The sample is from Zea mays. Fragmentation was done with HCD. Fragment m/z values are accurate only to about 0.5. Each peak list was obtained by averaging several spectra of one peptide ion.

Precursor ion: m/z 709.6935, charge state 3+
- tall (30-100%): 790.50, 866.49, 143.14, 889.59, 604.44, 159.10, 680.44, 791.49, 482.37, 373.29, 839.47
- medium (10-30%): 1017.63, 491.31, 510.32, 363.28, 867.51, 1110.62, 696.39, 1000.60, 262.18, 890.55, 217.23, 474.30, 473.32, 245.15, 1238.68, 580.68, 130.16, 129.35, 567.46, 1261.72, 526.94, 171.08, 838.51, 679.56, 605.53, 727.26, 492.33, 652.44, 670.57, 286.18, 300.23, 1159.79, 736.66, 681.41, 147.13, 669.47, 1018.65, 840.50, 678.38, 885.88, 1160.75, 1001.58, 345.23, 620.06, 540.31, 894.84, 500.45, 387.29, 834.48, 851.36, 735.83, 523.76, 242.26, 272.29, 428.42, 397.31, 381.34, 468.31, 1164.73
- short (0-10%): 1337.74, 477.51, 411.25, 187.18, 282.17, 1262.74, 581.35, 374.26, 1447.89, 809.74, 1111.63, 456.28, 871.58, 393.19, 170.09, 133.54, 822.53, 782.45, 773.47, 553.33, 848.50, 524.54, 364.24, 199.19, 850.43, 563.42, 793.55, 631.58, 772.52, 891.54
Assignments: {"147.13": "y_1", "262.18": "y_2", "363.28": "y_3", "491.31": "y_4", "604.44": "y_5", "790.50": "y_6", "889.59": "y_7", "1017.63": "y_8", "1164.73": "y_9", "1261.72": "y_10", "631.58": "y_10^2", "1447.89": "y_11", "300.23": "b_3", "581.35": "b_6", "680.44": "b_7", "866.49": "b_8", "482.37": "b_9^2", "1110.62": "b_10", "1238.68": "b_11", "620.06": "b_11^2", "1337.74": "b_12", "669.47": "b_12^2", "130.16": "y_1-NH3", "245.15": "y_2-NH3", "345.23": "y_3-H2O", "474.30": "y_4-NH3", "772.52": "y_6-H2O", "773.47": "y_6-NH3", "871.58": "y_7-H2O", "1000.60": "y_8-NH3", "563.42": "b_6-H2O", "848.50": "b_8-H2O", "143.14": "a_2", "272.29": "a_3", "553.33": "a_6", "652.44": "a_7", "838.51": "a_8", "473.32": "y_4-H2O or b_9-H2O^2", "159.10": "Imm-W", "364.24": "y_3 isotope", "605.53": "y_5 isotope", "681.41": "b_7 isotope", "791.49": "y_6 isotope", "867.51": "b_8 isotope", "890.55": "y_7 isotope", "1001.58": "y_8-NH3 isotope", "1018.65": "y_8 isotope", "1111.63": "b_10 isotope", "1262.74": "y_10 isotope"}
Suggested sequence: GIEGSHVWPFQVWLQTDK
Reliability: near certain
PTMs: none
Calculated mass: 2126.0585 Da
Matched intensity: 63%